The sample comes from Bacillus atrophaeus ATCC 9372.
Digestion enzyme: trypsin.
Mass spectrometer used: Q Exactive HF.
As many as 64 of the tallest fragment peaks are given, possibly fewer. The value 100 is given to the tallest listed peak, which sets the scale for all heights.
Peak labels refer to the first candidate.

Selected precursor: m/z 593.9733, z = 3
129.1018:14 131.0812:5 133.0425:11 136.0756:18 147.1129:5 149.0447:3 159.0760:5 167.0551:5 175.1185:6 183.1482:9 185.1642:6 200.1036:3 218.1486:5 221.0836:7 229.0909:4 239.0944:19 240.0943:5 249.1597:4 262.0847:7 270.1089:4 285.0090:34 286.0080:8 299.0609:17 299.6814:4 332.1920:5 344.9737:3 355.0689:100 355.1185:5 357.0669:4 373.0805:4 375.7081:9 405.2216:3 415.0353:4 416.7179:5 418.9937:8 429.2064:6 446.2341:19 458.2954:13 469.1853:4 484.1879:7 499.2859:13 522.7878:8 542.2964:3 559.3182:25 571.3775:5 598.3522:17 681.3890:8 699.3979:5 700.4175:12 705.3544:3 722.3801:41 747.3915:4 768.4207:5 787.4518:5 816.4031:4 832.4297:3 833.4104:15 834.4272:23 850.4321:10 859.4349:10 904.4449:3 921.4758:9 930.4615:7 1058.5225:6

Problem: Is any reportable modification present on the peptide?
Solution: Yes, carbamidomethylation on C7.

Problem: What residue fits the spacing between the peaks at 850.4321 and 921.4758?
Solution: The gap amounts to 71.0437; the matching residue is alanine (A) at residue mass 71.0371.

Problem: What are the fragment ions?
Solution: y1 147.11 | y2 218.15 | y3 332.19 | y4 446.23 | y5 559.32 | y6 722.38 | y7 850.43 | y8 921.48 | b4 499.29 | b5 598.35 | b5(2+) 299.68 | b6 699.40 | b7 859.43 | b8 930.46 | b9 1058.52 | y1-H2O 129.10 | y4-NH3 429.21 | y5-NH3 542.30 | y6-NH3 705.35 | y7-NH3 833.41 | y8-NH3 904.44 | b6-H2O 681.39 | immonium C(cam) 133.04 | immonium Y 136.08

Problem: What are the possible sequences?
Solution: KEQLVTC[+57.0215]AQYINNAK [firm]

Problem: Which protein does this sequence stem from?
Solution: Pyruvate oxidase (BATR1942_20900, A0ABN3ZHM6), residues 190 to 204.

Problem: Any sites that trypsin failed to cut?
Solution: Cleavage did not occur after K1; the total is 1.

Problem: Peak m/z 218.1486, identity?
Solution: What appears at m/z 218.1486 is y2, namely the last 2 residues (AK), charge 1+.

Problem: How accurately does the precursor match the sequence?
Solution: Against the calculated m/z of 593.9734, the error is -0.3 ppm.